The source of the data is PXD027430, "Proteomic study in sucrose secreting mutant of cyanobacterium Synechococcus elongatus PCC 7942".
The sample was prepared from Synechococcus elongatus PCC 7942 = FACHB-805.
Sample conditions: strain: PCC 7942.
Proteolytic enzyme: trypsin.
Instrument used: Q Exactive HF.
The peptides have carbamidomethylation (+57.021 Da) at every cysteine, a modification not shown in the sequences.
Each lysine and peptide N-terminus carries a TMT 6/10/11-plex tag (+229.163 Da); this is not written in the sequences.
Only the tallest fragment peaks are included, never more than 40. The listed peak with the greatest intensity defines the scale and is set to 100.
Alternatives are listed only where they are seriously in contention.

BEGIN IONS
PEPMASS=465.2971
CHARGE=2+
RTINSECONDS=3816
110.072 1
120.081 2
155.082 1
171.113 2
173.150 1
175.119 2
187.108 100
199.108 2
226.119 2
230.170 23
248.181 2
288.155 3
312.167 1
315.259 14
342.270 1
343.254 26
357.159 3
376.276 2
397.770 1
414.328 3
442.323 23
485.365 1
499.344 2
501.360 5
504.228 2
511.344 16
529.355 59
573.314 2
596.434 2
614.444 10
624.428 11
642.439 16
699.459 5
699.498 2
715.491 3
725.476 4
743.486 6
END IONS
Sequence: IVSITPA, 0.99
Molecular formula: C40[13C]4H77N8[15N]O12 | Theoretical neutral mass: 928.5796 Da | Precursor error: +0.0 ppm | Matched intensity: 91% | Cleavages seen: 5 of 6 | Precursor neutral mass: 928.580 Da | Stretches of unproven order: P6-A7
Fragment ions:
ion	m/z
y2	187.108
y3	288.155
b1	343.254
b2	442.323
b3	529.355
b4	642.439
b5	743.486
b3-H2O	511.344
b4-H2O	624.428
b5-H2O	725.476
a1	315.259
a2	414.328
a3	501.360
a4	614.444
a5	715.491
internal TP-CO	171.113
internal TP	199.108
cleaved tag	230.170